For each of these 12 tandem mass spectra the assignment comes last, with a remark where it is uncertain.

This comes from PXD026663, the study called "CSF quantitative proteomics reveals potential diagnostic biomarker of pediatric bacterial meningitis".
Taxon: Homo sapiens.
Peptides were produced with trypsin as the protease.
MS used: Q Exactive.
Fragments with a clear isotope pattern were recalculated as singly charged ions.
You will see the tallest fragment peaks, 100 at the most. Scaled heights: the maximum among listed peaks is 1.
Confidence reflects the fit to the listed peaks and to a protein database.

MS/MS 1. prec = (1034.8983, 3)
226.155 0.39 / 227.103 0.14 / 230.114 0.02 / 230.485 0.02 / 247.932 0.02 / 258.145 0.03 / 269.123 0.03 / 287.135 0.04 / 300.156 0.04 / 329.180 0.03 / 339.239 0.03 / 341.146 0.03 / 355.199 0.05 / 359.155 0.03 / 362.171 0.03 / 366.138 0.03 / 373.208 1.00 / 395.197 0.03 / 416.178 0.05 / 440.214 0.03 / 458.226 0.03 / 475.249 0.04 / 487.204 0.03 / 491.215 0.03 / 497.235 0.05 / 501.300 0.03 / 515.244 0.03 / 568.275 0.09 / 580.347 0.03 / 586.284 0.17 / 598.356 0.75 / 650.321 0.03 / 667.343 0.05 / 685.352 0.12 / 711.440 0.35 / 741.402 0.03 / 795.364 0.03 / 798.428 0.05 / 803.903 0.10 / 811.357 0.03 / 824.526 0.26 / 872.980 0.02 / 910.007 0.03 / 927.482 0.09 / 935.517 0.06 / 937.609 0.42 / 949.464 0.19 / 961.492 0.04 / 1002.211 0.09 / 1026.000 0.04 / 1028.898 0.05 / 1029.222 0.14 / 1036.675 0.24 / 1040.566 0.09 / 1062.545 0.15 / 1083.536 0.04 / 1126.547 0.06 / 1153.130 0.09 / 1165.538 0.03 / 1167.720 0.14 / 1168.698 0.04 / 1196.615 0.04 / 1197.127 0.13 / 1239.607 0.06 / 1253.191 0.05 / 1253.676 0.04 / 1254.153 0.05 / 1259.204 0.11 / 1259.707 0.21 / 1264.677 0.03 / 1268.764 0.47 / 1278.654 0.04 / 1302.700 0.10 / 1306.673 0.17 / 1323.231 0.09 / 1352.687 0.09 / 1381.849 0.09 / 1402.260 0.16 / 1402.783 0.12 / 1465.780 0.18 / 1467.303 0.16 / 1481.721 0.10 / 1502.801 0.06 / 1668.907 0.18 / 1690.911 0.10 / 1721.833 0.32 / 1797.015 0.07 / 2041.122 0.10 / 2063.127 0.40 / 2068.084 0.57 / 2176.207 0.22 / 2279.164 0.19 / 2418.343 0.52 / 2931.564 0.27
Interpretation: VAEGTQVLELPFKGDDITMVLILPKPEK with a sodium ion in place of a proton (+21.982 Da) (unlocalised), probability 0.90
Labelled peaks:
- y3, 373.21
- y4, 501.30
- y5, 598.36
- y6, 711.44
- y7, 824.53
- y8, 937.61
- y9, 1036.68
- y10, 1167.72
- y11, 1268.76
- y12, 1381.85
- y15, 1690.91
- y16++, 910.01
- y18, 2063.13
- y19, 2176.21
- y20++, 1153.13
- y21, 2418.34
- y22++, 1259.20
- y23++, 1323.23
- y25++, 1402.26
- b3, 300.16
- b5, 458.23
- b6, 586.28
- b7, 685.35
- b8, 798.43
- b9, 927.48
- b10, 1040.57
- b15++, 803.90
- b16, 1721.83
- b20++, 1083.54
- b21, 2279.16
- b22++, 1196.62
- y2-H2O, 258.15
- y3-H2O, 355.20
- y5-H2O, 580.35
- b5-H2O, 440.21
- b6-H2O, 568.28
- b7-H2O, 667.34
- precursor-H2O+++, 1028.90
- precursor-NH3+++, 1029.22
- internal PK, 226.16
- internal PE, 227.10
- internal TQ, 230.11
- internal GTQ-H2O, 269.12
- internal GTQ, 287.14
- internal TQV, 329.18
- internal LPK, 339.24
- internal AEGT, 359.16
- internal EGTQ, 416.18
- y22++ M+1, 1259.71

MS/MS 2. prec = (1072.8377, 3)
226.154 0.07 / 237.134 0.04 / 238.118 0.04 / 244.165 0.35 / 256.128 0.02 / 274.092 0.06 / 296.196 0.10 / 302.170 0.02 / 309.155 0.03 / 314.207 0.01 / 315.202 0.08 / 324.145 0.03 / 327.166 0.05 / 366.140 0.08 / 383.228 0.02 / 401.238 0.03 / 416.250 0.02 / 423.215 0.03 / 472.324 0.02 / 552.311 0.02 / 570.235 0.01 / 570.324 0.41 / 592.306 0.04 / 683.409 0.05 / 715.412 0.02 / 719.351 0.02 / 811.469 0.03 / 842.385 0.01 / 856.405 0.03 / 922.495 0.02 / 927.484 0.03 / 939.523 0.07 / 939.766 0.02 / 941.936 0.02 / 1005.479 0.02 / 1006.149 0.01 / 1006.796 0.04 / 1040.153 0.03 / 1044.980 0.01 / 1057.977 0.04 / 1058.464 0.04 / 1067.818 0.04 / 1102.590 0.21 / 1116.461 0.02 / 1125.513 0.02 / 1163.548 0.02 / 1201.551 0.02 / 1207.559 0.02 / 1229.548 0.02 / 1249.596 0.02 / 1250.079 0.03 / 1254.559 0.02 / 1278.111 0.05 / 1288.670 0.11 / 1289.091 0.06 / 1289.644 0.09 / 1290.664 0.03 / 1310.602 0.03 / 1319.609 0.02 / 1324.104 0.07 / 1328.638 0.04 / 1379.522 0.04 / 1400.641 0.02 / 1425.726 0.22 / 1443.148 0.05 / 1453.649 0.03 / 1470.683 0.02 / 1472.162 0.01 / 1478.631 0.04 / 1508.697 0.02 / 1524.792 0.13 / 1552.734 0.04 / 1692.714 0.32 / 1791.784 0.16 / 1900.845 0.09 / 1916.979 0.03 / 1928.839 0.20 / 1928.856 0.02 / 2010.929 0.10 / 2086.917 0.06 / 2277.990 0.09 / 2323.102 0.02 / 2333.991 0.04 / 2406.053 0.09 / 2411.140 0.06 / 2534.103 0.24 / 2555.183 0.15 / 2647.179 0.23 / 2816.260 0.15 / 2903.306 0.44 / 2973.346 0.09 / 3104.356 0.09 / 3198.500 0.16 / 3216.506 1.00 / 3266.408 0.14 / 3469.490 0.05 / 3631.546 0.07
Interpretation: VTISC[Carbamidomethyl]TGSSSNIGAGYDVHWYQQLPGTAPK and a sodium ion in place of a proton (+21.982 Da), position not fixed by the fragments, probability 0.90
Labelled peaks:
- y2, 244.17
- y3, 315.20
- y4, 416.25
- y6, 570.32
- y7, 683.41
- y8, 811.47
- y9, 939.52
- y10, 1102.59
- y11, 1288.67
- y12, 1425.73
- y13, 1524.79
- y18++, 1005.48
- y22, 2411.14
- y23++, 1249.60
- y24, 2555.18
- y24++, 1278.11
- y25++, 1328.64
- y26, 2816.26
- y27, 2903.31
- y28++, 1508.70
- b3, 314.21
- b4, 401.24
- b12, 1207.56
- b17, 1692.71
- b18, 1791.78
- b19, 1928.84
- b20++, 1057.98
- b21, 2277.99
- b22, 2406.05
- b23, 2534.10
- b24, 2647.18
- b24++, 1324.10
- b28, 2973.35
- y2-H2O, 226.15
- y6-H2O, 552.31
- y9-NH3, 922.50
- y25-H2O++, 1319.61
- b3-H2O, 296.20
- b4-H2O, 383.23
- b27-NH3++, 1443.15
- a19, 1900.85
- precursor, 3216.51
- internal VH, 237.13
- internal PGT-H2O, 238.12
- internal PGT, 256.13
- internal TIS, 302.17
- internal HW, 324.15
- internal PGTA, 327.17
- internal VHW, 423.22

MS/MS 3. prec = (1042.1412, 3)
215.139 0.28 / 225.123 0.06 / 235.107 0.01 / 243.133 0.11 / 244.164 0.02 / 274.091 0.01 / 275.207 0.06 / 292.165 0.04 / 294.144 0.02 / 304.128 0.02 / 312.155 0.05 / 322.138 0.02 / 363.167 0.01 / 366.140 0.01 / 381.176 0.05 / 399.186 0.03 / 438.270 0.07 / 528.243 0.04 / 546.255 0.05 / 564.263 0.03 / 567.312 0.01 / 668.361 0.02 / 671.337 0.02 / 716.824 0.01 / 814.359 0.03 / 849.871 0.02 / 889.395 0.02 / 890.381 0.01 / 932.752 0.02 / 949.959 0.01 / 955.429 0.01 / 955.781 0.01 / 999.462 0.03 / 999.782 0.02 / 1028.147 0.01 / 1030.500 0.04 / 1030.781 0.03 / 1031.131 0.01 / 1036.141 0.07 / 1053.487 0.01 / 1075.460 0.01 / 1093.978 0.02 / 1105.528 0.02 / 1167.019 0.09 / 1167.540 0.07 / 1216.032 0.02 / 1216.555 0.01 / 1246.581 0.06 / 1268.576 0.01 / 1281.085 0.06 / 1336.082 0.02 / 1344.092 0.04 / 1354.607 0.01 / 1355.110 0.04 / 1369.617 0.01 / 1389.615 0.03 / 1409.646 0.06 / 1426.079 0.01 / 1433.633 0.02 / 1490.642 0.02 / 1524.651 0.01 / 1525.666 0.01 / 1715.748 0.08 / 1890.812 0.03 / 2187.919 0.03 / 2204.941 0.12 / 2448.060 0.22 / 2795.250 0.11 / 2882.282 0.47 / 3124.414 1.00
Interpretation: ELSSFIDKGQELC[Carbamidomethyl]ADYSENTFTEYKK with a sodium ion in place of a proton (+21.982 Da) (unlocalised), probability 0.90
Labelled peaks:
- y2, 275.21
- y3, 438.27
- y4, 567.31
- y5, 668.36
- y10, 1246.58
- y11, 1409.65
- y20, 2448.06
- y21++, 1281.09
- y22++, 1354.61
- y23, 2795.25
- y24, 2882.28
- b2, 243.13
- b5, 564.26
- b7, 814.36
- b9, 999.46
- b15, 1715.75
- b23++, 1344.09
- y20-NH3++, 1216.03
- y23-NH3++, 1389.62
- b2-H2O, 225.12
- b3-H2O, 312.16
- b4-H2O, 399.19
- b5-H2O, 546.26
- b15-NH3++, 849.87
- a2, 215.14
- precursor-H2O+++, 1036.14
- precursor, 3124.41
- internal SF, 235.11
- internal YK, 292.17
- internal SSF-H2O, 304.13
- internal SSF, 322.14
- internal NTF, 363.17

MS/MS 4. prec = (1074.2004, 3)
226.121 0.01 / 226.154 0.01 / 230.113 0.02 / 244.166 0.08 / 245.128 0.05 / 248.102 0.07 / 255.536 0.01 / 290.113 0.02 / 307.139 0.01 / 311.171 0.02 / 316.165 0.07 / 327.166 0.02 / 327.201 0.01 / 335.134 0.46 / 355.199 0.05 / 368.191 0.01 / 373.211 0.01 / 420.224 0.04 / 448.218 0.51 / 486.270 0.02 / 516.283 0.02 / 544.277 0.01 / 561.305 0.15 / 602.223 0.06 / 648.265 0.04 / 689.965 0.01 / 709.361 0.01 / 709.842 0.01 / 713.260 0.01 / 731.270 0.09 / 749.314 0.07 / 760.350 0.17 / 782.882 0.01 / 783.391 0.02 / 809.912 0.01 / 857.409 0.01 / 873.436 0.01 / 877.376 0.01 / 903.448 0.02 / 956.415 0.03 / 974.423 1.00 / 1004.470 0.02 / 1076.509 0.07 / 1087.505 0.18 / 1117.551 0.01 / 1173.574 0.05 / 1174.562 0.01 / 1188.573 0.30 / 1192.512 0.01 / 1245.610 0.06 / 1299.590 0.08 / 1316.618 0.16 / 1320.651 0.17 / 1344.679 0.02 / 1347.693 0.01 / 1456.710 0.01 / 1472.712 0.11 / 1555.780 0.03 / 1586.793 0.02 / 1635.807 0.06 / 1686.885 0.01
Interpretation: [Carbamidomethyl]-YNILPEKEEFPFALGVQTLPQTC[Carbamidomethyl]DEPK, probability 0.70; other, probability 0.30
Labelled peaks:
- y2, 244.17
- y3, 373.21
- y5, 648.27
- y6, 749.31
- y7, 877.38
- y8, 974.42
- y9, 1087.51
- y10, 1188.57
- y11, 1316.62
- y13, 1472.71
- b2, 335.13
- b3, 448.22
- b4, 561.31
- b9, 1173.57
- b10, 1320.65
- b11++, 709.36
- b12++, 782.88
- b13, 1635.81
- b15++, 903.45
- y2-H2O, 226.15
- y3-H2O, 355.20
- y8-H2O, 956.42
- y11-NH3, 1299.59
- b4-NH3, 544.28
- a2, 307.14
- a3, 420.22
- internal PQ, 226.12
- internal QT, 230.11
- internal FP, 245.13
- internal PFA, 316.17
- internal PQT, 327.17
- internal PFALG, 486.27
- internal PQTC[Carbamidomethyl]D, 602.22
- internal PQTC[Carbamidomethyl]DE, 731.27
- internal PEKEEF, 760.35
- b12++ M+1, 783.39

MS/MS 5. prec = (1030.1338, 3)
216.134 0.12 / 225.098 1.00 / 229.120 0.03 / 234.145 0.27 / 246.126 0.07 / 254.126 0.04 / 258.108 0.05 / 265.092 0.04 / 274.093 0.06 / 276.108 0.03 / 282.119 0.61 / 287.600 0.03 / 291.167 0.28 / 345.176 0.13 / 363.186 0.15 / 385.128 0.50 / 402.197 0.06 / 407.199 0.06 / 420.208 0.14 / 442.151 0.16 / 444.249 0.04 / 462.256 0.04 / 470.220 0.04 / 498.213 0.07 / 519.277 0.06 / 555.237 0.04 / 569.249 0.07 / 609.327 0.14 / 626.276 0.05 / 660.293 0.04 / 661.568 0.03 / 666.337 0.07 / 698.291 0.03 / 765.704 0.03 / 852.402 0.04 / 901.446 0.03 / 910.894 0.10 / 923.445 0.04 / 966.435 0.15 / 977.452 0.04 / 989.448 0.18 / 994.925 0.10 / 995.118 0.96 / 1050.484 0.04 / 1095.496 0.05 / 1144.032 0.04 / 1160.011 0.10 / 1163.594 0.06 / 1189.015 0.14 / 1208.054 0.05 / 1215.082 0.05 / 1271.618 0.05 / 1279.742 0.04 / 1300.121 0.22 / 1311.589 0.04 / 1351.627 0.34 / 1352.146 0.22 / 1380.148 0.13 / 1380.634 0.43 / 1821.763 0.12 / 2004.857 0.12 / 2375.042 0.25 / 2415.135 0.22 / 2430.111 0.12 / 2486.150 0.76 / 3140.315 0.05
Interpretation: HSSWGYC[Carbamidomethyl]YYKLQVDFSSDHLGC[Carbamidomethyl]FTK via the M+3 peak, probability 0.30; other, probability 0.70
Labelled peaks:
- y6++, 363.19
- y8, 977.45
- b2, 225.10
- b4, 498.21
- b5, 555.24
- b16-NH3, 2004.86

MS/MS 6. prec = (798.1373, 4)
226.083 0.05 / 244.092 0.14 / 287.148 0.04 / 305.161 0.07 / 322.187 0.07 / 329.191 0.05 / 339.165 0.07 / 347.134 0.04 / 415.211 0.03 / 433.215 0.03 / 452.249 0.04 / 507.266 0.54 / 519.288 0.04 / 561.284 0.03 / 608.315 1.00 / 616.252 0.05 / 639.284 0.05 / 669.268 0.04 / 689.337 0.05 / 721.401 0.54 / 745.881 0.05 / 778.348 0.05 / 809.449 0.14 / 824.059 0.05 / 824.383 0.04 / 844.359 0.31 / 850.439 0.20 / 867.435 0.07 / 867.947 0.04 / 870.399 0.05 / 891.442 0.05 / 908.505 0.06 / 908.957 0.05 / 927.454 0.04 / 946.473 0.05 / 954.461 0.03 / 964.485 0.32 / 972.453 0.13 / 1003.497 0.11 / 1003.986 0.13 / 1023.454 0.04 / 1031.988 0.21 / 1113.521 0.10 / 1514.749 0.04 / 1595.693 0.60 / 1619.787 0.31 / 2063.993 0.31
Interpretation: RPSC[Carbamidomethyl]DIDKPPPNIELTGN[Deamidated]GYNELTGQFR, probability 0.75; other, probability 0.25
Labelled peaks:
- y2, 322.19
- y4, 507.27
- y5, 608.32
- y6, 721.40
- y7, 850.44
- y8, 964.49
- b5, 616.25
- b7, 844.36
- b8, 972.45
- b12++, 689.34
- b13++, 745.88
- b14, 1619.79
- b18++, 1003.50
- b19++, 1031.99
- b20++, 1113.52
- y2-NH3, 305.16
- y3-NH3, 433.22
- y8-H2O, 946.47
- y18-NH3++, 1003.99
- b8-H2O, 954.46
- b16-NH3++, 908.96
- internal NE-H2O, 226.08
- internal NE, 244.09
- internal PPPNI, 519.29

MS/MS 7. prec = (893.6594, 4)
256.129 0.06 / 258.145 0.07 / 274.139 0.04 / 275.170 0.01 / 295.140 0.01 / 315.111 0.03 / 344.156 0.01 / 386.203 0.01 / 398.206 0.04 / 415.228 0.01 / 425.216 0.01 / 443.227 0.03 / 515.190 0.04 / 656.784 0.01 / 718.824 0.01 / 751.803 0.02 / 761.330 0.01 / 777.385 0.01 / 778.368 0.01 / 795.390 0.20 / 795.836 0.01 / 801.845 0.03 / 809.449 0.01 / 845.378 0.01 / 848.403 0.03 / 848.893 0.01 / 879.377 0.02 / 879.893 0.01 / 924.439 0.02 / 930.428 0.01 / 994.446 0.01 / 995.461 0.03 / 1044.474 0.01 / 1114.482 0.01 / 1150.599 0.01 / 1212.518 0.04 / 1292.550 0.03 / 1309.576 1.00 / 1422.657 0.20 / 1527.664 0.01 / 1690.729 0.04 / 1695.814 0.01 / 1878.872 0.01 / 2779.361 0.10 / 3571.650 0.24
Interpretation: SAVQGPPERDLC[Carbamidomethyl]GC[Carbamidomethyl]YSVSSVLPGC[Carbamidomethyl]AEPWNH[Carbamidomethyl]GK, probability 0.35; other, probability 0.65
Labelled peaks:
- y6, 795.39
- y6++, 398.21
- y7, 924.44
- y8, 995.46
- y10, 1212.52
- y11, 1309.58
- y12, 1422.66
- y15, 1695.81
- y15++, 848.40
- b3, 258.15
- b4, 386.20
- b5, 443.23
- b11, 1150.60
- b14, 1527.66
- b15, 1690.73
- y6-NH3, 778.37
- y11-NH3, 1292.55
- b5-H2O, 425.22
- a5, 415.23
- internal SVS-H2O, 256.13
- internal SVS, 274.14
- internal PGC[Carbamidomethyl], 315.11
- internal PGC[Carbamidomethyl]AE, 515.19

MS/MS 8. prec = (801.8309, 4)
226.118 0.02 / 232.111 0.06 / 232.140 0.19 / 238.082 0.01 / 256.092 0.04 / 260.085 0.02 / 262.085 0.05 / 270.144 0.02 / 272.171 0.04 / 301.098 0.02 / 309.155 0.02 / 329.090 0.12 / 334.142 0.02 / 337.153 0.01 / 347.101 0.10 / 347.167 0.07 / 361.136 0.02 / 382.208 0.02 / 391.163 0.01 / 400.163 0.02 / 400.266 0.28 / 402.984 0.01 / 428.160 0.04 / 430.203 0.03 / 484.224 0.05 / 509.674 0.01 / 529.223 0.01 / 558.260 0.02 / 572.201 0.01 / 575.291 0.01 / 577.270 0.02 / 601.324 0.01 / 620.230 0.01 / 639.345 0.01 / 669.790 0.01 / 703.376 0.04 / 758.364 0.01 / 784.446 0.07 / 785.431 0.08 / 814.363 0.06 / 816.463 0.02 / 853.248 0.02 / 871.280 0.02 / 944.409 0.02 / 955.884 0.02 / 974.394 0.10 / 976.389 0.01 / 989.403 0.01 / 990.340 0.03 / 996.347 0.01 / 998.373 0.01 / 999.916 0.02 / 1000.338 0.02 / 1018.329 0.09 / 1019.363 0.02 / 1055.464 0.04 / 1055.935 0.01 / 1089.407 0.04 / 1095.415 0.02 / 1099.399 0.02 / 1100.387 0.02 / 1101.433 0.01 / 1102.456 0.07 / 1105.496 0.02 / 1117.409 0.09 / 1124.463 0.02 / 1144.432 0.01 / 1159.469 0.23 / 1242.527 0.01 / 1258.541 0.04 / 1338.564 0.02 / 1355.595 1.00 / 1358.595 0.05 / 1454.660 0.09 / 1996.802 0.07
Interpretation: EGC[Carbamidomethyl]VC[Carbamidomethyl]DAGFVLSGDTC[Carbamidomethyl]VPVGQC[Carbamidomethyl]GC[Carbamidomethyl]LHDGR plus a sodium ion in place of a proton (+21.982 Da), site not determined, probability 0.90
Labelled peaks:
- y2, 232.14
- y3, 347.17
- y4, 484.22
- y7, 814.36
- y8, 974.39
- y9, 1102.46
- y10, 1159.47
- y11, 1258.54
- y12, 1355.60
- y13, 1454.66
- y18, 1996.80
- b3, 347.10
- b9, 996.35
- b10, 1095.42
- y12-NH3, 1338.56
- y12-NH3++, 669.79
- b3-H2O, 329.09
- b4-H2O, 428.16
- internal TC[Carbamidomethyl], 262.09
- internal PVGQ, 382.21
- internal DAGF, 391.16

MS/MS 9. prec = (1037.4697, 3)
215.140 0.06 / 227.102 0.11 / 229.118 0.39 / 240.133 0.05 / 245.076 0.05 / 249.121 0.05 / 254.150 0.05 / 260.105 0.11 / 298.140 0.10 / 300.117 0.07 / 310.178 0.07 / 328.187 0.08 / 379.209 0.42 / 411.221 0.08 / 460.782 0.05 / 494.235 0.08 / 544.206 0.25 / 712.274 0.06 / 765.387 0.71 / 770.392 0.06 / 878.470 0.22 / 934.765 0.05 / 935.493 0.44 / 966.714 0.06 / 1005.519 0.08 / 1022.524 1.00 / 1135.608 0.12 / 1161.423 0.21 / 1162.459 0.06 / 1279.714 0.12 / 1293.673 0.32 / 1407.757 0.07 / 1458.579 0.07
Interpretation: EVVTSEDGSD[Dehydrated]C[Carbamidomethyl]PEAMDLGTLSGIGTLDGFR, probability 0.10; EVVTSED[Dehydrated]GSDC[Carbamidomethyl]PEAMDLGTLSGIGTLDGFR, probability 0.10; EVVTSEDGSDC[Carbamidomethyl]PEAMD[Dehydrated]LGTLSGIGTLDGFR, probability 0.05; other, probability 0.75
Labelled peaks under the best match:
- y3, 379.21
- y4, 494.24
- y7, 765.39
- y8, 878.47
- y9, 935.49
- y10, 1022.52
- y11, 1135.61
- y13, 1293.67
- b2, 229.12
- b3, 328.19
- b11, 1161.42
- b14, 1458.58
- b3-H2O, 310.18
- b4-H2O, 411.22
- internal TL, 215.14
- internal PE, 227.10
- internal ED, 245.08
- internal PEA, 298.14
- internal PEAMD, 544.21

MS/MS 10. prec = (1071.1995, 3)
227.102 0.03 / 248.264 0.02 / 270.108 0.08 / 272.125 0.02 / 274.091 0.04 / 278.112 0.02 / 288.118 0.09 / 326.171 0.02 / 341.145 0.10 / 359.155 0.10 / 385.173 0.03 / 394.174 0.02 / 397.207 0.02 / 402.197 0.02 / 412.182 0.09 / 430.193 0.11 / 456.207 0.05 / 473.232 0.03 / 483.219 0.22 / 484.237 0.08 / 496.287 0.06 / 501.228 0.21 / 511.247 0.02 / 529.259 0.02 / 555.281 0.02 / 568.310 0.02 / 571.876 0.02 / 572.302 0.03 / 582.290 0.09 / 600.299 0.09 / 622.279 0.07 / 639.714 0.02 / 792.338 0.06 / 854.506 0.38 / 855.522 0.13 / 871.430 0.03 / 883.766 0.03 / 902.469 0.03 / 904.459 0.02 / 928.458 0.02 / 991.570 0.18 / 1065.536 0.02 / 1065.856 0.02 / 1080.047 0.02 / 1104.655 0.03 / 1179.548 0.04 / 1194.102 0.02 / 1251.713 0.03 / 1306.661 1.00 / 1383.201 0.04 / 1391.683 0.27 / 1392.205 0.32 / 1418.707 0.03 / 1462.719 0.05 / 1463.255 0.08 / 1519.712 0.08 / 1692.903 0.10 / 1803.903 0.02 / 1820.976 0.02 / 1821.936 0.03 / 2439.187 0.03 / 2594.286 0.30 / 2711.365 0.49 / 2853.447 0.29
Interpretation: GTEAAAVPEVELSDQPENTFLHPIIQIDR and a sodium ion in place of a proton (+21.982 Da), position not fixed by the fragments, probability 0.40; other, probability 0.60
Labelled peaks:
- y7, 854.51
- y8, 991.57
- y8++, 496.29
- y9, 1104.66
- y10, 1251.71
- y14, 1692.90
- y15, 1820.98
- y22++, 1306.66
- y23, 2711.37
- y24++, 1391.68
- y25, 2853.45
- y26++, 1462.72
- b3, 288.12
- b4, 359.16
- b5, 430.19
- b6, 501.23
- b7, 600.30
- b15, 1519.71
- b22++, 1179.55
- y15-NH3++, 902.47
- y22-H2O, 2594.29
- y24-NH3++, 1383.20
- y25-NH3++, 1418.71
- b3-H2O, 270.11
- b4-H2O, 341.15
- b5-H2O, 412.18
- b6-H2O, 483.22
- b7-H2O, 582.29
- a5, 402.20
- a6, 473.23
- a7, 572.30
- precursor-NH3+++, 1065.54
- internal PE, 227.10
- internal EAA, 272.13

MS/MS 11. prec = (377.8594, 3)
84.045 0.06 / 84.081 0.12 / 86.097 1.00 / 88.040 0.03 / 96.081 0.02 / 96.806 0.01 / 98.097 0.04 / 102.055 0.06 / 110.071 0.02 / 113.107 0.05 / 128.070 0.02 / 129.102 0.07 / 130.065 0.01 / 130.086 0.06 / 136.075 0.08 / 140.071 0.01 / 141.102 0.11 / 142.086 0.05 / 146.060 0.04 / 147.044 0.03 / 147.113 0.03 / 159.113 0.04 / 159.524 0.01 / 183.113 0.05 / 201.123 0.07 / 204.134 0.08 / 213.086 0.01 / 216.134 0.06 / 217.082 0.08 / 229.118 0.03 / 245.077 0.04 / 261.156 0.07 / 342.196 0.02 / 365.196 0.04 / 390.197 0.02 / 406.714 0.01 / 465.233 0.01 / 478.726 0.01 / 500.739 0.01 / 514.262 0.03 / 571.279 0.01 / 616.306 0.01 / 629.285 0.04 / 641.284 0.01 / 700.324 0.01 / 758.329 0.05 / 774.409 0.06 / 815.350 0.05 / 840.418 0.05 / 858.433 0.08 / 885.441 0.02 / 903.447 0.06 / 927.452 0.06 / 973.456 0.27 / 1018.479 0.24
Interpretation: LDELRDE[Carbamidomethyl]GK, probability 0.70; other, probability 0.30
Labelled peaks:
- y1, 147.11
- y2, 204.13
- y3, 390.20
- y6, 774.41
- y7, 903.45
- y8, 1018.48
- b2, 229.12
- y1-H2O, 129.10
- y1-NH3, 130.09
- y7-H2O, 885.44
- y8-H2O++, 500.74
- a2, 201.12
- internal DE-CO, 217.08
- internal DE, 245.08
- internal DELR, 514.26
- internal LRDE[Carbamidomethyl], 571.28
- imm. E-H2O, 84.05
- imm. K-NH3, 84.08
- imm. L/I, 86.10
- imm. D, 88.04
- imm. E, 102.06

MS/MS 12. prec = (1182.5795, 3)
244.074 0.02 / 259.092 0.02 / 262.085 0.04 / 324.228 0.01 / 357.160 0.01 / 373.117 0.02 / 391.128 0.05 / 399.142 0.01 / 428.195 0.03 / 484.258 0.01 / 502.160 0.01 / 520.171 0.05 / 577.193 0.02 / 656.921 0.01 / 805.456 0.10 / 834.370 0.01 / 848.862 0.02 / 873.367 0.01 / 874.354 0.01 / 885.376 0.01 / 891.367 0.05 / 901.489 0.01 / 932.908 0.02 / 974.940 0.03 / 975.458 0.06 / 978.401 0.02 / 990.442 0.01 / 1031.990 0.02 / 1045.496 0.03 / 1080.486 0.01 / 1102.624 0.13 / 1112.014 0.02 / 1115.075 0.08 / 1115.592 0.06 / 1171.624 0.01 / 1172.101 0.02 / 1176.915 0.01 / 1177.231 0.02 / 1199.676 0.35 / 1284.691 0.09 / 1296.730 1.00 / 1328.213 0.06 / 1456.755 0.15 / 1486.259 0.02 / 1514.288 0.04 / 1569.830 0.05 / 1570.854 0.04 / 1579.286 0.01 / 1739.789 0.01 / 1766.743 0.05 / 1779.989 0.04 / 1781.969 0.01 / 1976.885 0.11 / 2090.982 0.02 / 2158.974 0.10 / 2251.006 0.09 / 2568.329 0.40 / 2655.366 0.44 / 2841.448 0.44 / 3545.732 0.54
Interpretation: unassigned